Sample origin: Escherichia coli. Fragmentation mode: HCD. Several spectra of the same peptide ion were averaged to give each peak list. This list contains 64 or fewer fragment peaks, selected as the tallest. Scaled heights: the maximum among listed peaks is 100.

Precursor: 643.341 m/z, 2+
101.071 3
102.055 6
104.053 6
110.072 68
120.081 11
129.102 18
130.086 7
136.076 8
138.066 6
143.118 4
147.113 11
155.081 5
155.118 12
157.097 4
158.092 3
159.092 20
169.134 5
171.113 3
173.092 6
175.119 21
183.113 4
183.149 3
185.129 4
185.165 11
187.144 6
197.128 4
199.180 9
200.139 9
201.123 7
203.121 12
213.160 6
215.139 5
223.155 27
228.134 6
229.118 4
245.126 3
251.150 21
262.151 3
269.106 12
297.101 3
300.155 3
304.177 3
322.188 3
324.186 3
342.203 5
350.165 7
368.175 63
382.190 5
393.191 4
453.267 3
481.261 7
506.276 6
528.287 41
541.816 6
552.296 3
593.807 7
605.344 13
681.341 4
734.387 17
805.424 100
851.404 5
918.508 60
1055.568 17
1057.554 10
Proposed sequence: VMHIAEVLMSR - 99%
Modifications: none
Molecular formula: C55H96N16O15S2
Calculated monoisotopic mass: 1284.6682 Da
Explained intensity: 75%
Organism: Escherichia coli
Peak assignments: {"imm E": 102.055, "imm M": 104.053, "imm H": 110.072, "y1-NH3+": 158.092, "y1+": 175.119, "internal-IA": 185.129, "internal-VL-CO": 185.165, "internal-EV-CO": 201.123, "a2+": 203.121, "internal-VL": 213.160, "internal-HI-CO": 223.155, "internal-EV": 229.118, "y2-NH3+": 245.126, "internal-HI": 251.150, "y2+": 262.151, "internal-MH": 269.106, "internal-AEV": 300.155, "internal-HIA": 322.188, "internal-EVL": 342.203, "b3-H2O+": 350.165, "b3+": 368.175, "internal-MHI": 382.190, "y3+": 393.191, "a4+": 453.267, "b4+": 481.261, "y4+": 506.276, "y9++": 528.287, "b5+": 552.296, "y10++": 593.807, "y5+": 605.344, "b6+": 681.341, "y6+": 734.387, "y7+": 805.424, "y8+": 918.508, "y9+": 1055.568}